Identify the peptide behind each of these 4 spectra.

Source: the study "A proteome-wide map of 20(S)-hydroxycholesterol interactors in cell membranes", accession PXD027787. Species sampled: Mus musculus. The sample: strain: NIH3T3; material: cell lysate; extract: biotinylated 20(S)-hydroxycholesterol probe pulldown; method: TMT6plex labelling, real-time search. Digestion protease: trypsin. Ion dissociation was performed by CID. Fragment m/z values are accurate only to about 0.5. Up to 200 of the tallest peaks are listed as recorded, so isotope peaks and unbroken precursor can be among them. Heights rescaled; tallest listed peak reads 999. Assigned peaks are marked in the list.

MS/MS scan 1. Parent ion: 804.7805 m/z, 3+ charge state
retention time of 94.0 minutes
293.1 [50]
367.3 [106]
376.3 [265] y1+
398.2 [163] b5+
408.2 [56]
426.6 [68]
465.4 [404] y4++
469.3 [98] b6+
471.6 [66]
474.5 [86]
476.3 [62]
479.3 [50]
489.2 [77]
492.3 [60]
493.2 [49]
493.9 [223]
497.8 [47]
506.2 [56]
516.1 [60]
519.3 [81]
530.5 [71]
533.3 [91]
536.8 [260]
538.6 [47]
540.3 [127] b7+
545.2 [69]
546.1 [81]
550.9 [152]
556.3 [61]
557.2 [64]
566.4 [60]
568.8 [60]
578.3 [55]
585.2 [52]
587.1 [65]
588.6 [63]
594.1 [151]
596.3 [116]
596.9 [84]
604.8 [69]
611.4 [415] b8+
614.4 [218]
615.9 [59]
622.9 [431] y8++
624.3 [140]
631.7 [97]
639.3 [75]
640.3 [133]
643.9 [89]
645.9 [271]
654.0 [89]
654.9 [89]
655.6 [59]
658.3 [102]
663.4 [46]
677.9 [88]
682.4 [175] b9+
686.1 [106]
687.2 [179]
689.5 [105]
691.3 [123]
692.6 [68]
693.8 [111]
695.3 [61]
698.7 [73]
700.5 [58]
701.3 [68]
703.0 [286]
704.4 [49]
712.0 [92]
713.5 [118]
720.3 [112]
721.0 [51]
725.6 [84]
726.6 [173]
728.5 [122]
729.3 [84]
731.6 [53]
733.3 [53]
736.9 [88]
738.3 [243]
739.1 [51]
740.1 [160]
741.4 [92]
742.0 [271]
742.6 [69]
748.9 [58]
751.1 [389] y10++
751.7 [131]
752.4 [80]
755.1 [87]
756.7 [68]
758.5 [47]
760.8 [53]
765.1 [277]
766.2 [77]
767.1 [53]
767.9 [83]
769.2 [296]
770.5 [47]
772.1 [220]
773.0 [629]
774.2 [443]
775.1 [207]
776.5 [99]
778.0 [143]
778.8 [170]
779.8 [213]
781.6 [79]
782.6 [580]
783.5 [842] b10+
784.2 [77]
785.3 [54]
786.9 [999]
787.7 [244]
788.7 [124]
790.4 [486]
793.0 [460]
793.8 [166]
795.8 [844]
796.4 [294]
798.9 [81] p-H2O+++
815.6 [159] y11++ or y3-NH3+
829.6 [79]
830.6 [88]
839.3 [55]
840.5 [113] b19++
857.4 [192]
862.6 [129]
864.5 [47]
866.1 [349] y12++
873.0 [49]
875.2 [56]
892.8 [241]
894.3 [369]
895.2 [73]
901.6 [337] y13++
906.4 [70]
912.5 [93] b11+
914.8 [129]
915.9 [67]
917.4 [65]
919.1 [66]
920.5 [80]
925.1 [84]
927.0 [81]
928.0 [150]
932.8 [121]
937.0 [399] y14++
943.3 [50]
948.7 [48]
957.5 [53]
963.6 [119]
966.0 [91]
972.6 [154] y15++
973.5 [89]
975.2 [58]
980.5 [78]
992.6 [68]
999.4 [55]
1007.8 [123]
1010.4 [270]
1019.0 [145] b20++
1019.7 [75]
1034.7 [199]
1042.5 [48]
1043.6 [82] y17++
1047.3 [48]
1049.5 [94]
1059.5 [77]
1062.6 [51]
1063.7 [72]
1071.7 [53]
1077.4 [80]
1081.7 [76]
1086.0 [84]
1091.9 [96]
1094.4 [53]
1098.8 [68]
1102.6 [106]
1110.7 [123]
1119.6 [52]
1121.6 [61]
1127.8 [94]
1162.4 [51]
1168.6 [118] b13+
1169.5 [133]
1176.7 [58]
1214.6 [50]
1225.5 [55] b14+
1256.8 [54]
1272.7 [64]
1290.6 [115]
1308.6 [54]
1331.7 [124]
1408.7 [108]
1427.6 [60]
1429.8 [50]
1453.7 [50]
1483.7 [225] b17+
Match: [+42.0106]-AAAAAAAAATEQQGSNGPVK[+229.1629]K[+229.1629] [99%]
Molecular formula: C97[13C]8H176N28[15N]2O34 | Backbone bonds with an ion: 13 of 20 | Taxon: Mus musculus

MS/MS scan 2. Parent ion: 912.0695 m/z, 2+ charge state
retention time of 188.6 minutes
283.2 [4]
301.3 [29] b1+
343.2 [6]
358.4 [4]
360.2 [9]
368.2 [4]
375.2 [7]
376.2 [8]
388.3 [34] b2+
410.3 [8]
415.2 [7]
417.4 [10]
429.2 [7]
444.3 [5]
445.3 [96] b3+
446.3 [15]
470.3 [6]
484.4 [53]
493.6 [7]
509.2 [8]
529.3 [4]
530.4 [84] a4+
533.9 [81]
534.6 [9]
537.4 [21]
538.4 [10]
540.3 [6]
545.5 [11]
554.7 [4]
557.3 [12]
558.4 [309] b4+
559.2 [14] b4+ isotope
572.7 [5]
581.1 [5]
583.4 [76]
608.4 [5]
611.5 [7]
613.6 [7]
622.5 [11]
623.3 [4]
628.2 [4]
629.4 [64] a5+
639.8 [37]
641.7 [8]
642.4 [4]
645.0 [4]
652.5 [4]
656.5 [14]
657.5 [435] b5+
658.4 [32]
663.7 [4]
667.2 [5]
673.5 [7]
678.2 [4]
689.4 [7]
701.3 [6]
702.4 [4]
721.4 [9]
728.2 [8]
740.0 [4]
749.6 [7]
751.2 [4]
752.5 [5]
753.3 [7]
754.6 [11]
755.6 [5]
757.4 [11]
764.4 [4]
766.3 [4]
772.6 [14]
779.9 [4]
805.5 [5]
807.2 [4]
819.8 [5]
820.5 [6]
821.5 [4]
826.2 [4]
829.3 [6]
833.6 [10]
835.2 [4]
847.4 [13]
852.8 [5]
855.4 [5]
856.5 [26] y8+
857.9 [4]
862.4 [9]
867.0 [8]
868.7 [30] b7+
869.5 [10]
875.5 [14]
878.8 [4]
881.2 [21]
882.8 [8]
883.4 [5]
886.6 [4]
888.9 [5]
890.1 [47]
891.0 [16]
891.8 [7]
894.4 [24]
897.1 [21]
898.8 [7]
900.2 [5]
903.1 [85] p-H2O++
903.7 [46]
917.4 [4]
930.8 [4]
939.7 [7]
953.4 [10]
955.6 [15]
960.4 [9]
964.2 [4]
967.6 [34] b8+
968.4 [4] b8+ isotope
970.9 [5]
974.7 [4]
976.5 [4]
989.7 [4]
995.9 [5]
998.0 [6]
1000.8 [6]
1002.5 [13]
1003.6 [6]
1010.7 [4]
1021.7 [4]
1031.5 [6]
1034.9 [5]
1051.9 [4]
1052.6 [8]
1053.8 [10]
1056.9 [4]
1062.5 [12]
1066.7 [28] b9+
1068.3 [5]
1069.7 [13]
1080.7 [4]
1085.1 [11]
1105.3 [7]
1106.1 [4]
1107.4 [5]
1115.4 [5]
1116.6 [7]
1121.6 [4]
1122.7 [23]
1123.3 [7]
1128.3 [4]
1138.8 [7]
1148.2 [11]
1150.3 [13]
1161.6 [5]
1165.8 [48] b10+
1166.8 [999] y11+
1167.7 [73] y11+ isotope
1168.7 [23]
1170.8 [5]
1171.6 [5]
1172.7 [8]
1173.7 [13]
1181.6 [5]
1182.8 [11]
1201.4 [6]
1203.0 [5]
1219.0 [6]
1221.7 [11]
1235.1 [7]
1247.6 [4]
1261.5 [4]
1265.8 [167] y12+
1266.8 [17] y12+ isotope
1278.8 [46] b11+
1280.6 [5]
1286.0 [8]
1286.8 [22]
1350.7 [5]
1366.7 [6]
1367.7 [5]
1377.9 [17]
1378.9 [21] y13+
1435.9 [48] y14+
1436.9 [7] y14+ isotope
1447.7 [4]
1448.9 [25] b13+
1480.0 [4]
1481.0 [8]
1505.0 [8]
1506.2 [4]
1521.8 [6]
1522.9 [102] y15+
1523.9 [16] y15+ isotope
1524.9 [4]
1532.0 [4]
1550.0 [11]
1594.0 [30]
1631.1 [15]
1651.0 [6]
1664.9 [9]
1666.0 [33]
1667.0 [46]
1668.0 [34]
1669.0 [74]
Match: [+229.1629]-ASGLVPNVVVLVATVR [99%]
Molecular formula: C80[13C]4H148N21[15N]O22 | Backbone bonds with an ion: 11 of 15 | Taxon: Mus musculus

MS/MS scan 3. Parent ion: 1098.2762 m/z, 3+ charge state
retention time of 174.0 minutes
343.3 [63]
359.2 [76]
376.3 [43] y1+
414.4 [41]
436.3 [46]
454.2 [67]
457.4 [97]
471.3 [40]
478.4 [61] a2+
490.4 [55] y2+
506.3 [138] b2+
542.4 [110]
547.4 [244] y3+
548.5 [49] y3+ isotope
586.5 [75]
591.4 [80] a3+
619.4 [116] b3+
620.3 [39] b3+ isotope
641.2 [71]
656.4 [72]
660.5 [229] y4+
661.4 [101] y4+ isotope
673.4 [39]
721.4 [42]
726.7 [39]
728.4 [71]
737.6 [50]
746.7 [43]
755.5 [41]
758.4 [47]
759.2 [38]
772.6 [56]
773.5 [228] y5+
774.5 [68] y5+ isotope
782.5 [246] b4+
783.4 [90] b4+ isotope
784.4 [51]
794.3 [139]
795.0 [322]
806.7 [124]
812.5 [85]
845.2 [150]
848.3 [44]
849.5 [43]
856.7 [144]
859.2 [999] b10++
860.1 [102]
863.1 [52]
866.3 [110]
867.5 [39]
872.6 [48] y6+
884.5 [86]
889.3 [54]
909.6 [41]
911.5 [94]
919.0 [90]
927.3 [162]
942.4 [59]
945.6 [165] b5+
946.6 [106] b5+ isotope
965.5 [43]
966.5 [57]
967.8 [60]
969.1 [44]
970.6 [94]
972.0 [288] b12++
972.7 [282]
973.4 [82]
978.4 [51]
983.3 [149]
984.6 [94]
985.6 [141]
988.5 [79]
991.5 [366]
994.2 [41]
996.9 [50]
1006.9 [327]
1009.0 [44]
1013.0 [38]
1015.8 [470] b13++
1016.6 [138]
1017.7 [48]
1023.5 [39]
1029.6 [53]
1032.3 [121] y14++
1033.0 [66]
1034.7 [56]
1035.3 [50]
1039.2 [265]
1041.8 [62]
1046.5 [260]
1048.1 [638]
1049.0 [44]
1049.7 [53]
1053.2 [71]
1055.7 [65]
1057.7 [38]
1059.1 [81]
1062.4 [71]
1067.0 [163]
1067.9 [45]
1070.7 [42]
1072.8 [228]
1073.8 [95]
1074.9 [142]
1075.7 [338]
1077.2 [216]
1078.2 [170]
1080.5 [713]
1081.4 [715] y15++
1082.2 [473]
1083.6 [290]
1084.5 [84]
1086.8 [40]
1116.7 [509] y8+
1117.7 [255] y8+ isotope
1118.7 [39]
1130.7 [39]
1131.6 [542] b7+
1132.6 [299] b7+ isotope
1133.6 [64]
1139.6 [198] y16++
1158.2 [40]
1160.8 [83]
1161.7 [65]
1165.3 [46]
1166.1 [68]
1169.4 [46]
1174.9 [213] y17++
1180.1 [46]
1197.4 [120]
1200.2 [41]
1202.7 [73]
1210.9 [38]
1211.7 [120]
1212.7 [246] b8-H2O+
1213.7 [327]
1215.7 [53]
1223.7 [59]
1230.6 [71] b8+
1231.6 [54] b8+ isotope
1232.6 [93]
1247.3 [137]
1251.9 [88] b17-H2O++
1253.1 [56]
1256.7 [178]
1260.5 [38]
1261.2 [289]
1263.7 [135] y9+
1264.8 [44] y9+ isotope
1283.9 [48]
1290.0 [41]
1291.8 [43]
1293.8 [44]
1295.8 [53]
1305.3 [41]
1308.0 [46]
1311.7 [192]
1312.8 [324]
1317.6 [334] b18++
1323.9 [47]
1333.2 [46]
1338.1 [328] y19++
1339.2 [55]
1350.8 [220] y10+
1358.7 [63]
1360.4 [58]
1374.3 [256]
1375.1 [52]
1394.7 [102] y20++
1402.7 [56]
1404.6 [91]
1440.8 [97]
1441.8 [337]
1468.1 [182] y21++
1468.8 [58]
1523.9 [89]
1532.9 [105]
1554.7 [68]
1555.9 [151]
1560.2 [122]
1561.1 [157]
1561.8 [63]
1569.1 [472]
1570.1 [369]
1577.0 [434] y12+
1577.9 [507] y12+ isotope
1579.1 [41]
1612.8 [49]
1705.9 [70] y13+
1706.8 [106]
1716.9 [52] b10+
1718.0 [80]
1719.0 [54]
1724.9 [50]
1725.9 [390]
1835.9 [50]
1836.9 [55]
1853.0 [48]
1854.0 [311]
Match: [+229.1629]-EFIYYADVK[+229.1629]EPESFPFVILGNK[+229.1629] [99%]
Molecular formula: C150[13C]12H241N28[15N]3O41 | Backbone bonds with an ion: 19 of 21

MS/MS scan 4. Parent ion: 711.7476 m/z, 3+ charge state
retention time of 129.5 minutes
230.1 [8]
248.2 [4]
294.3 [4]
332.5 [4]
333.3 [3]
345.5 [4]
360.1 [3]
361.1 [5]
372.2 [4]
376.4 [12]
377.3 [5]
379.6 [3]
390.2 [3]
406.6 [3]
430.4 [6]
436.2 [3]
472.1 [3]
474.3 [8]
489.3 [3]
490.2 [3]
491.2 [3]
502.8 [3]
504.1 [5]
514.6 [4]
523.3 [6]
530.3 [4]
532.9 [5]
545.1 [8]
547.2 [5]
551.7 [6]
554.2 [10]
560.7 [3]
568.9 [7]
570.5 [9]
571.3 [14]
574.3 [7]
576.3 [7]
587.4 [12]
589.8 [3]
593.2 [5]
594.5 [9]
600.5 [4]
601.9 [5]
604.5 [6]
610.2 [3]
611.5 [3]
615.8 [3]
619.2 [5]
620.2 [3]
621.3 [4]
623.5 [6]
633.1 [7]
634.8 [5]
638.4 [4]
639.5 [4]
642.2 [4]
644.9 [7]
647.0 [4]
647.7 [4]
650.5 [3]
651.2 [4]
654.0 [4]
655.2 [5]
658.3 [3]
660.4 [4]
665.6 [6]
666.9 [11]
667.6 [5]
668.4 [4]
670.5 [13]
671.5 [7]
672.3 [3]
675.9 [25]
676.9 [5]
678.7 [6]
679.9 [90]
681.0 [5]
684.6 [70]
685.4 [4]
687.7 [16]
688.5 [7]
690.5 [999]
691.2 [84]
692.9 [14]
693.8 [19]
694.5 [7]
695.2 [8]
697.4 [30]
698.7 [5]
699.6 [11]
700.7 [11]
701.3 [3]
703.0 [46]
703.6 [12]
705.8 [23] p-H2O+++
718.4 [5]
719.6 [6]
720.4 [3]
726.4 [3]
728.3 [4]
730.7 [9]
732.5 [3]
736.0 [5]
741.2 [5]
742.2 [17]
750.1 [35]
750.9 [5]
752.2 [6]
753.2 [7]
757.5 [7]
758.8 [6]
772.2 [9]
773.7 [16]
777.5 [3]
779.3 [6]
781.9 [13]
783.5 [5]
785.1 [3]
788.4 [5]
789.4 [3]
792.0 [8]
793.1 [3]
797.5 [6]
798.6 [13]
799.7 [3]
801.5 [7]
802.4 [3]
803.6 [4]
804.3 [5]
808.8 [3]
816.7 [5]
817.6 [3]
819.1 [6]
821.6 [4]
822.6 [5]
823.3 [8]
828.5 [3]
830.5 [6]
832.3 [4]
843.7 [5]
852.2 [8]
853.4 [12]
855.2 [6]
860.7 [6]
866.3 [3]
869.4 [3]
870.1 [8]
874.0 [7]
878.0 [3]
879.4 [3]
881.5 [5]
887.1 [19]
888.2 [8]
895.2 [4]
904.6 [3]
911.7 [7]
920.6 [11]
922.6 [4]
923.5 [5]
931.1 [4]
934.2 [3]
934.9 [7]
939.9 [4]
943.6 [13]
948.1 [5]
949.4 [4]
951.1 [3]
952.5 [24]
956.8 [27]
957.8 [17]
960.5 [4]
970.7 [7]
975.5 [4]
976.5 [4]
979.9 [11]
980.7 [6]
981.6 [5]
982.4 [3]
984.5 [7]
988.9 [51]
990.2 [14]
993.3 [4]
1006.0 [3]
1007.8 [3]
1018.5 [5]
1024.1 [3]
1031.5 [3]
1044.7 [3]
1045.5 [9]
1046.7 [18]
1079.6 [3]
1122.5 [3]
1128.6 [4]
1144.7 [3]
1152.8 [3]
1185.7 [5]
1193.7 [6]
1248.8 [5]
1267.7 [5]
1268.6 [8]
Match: [+229.1629]-MLITIM[+15.9949]GTVK[+229.1629]PNANR [90%]
Molecular formula: C87[13C]8H167N23[15N]2O25S2 | Backbone bonds with an ion: 0 of 14 | Taxon: Mus musculus